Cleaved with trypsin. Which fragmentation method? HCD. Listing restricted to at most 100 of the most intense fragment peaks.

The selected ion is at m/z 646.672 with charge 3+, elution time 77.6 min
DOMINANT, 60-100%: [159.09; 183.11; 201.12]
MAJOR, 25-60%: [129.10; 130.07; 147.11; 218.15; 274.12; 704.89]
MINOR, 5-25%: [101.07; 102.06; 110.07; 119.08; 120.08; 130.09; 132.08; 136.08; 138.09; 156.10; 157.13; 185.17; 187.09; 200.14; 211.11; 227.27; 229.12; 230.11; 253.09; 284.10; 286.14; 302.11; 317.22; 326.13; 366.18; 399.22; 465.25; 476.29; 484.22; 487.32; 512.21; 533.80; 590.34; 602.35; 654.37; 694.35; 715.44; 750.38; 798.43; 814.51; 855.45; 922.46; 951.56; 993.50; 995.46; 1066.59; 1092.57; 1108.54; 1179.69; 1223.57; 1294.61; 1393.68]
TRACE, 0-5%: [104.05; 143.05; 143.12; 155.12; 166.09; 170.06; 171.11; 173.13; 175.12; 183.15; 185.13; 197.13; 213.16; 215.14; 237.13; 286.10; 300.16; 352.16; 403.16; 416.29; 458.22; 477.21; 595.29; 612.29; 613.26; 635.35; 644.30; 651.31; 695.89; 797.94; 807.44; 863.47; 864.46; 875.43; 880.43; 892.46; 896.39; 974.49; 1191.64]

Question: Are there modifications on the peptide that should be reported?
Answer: Negative.

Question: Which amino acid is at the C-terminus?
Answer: Lysine (K).

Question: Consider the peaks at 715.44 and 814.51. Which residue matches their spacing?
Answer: Observed difference: 99.07. Matching residue: valine (V). Residue mass: 99.07.

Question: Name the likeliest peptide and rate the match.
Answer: {"EVDWTQLDHVIDAVVAK": 0.99}

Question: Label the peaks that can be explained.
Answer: 201.12 [a2], 159.09 [Imm-W], 218.15 [y2], 147.11 [y1], 704.89 [y13²⁺], 129.10 [y1-H2O], 274.12 [int DW-CO], 211.11 [b2-H2O], 715.44 [y7], 110.07 [Imm-H], 317.22 [y3], 130.09 [y1-NH3], 302.11 [int DW], 102.06 [a1], 230.11 [int TQ], 814.51 [y8], 487.32 [y5], 326.13 [b3-H2O], 1066.59 [y10], 229.12 [b2], 951.56 [y9], 476.29 [y9²⁺], 602.35 [y6], 200.14 [y2-H2O], 855.45 [y15²⁺], 101.07 [Imm-Q], 253.09 [int DH], 654.37 [y12²⁺], 798.43 [y14²⁺ 13C], 590.34 [y11²⁺], 399.22 [int VIDA], 185.17 [int VI-CO], 286.14 [int DAV], 366.18 [int LDH], 1223.57 [b10], 465.25 [int LDHV], 533.80 [y10²⁺], 512.21 [b4-H2O], 403.16 [int DWT], 171.11 [int AV], 416.29 [y4], 213.16 [int VI], 797.94 [y14²⁺], 613.26 [b5-H2O], 143.12 [int AV-CO], 237.13 [int HV], 300.16 [int IDA], 695.89 [y13-H2O²⁺], 352.16 [int DHV], 458.22 [int TQLD], 612.29 [b10²⁺]